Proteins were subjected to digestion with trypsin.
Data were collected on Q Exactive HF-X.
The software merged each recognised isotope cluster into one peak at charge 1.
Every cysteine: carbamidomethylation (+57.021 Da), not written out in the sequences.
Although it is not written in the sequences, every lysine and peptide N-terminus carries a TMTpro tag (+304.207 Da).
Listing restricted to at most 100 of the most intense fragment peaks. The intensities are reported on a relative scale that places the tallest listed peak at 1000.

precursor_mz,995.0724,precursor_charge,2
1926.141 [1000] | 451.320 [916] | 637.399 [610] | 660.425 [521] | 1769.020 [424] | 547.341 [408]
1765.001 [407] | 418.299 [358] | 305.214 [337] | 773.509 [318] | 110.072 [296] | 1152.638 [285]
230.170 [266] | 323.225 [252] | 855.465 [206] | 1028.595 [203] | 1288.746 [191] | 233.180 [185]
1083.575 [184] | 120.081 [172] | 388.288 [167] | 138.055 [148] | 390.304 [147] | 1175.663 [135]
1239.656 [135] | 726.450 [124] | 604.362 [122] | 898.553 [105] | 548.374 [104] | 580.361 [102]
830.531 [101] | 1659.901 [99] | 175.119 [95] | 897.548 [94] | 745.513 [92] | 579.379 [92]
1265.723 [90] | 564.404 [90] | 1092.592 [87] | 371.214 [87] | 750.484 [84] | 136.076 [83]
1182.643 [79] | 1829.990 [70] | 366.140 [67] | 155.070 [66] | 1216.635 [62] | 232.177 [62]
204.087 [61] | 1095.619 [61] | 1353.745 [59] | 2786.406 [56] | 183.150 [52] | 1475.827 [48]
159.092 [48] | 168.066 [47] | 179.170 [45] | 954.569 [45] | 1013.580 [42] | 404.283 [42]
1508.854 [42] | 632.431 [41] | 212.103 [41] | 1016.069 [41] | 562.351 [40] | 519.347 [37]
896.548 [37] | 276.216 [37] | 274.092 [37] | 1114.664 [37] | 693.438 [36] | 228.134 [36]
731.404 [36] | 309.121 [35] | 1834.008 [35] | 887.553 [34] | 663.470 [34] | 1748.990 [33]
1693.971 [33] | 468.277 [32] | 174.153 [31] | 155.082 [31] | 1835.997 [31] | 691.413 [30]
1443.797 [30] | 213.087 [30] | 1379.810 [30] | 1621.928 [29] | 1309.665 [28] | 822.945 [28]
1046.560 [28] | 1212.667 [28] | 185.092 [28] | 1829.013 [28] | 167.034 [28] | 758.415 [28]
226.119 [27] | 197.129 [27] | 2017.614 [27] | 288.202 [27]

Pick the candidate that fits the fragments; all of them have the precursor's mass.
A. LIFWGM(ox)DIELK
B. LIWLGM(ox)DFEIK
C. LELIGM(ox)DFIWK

(C)
Matched b and y fragment ions: 4 for A, 6 for B and 12 for C.

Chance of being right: 0.99
Interpreted peaks: y1 451.32 | y2 637.40 | y3 750.48 | y4 897.55 | y7 1216.64 | b1 418.30 | b2 547.34 | b3 660.43 | b4 773.51 | b5 830.53 | b7 1092.59 | b8 1239.66 | y6-CH4SO 1095.62 | y7-CH4SO 1152.64 | y8-CH4SO 1265.72 | b7-CH4SO 1028.60 | b8-CH4SO 1175.66 | b9-CH4SO 1288.75 | a1 390.30 | a2 519.35 | a3 632.43 | a4 745.51 | imm(F) 120.08 | imm(W) 159.09 | tag ion 305.21 | y4 isotope 898.55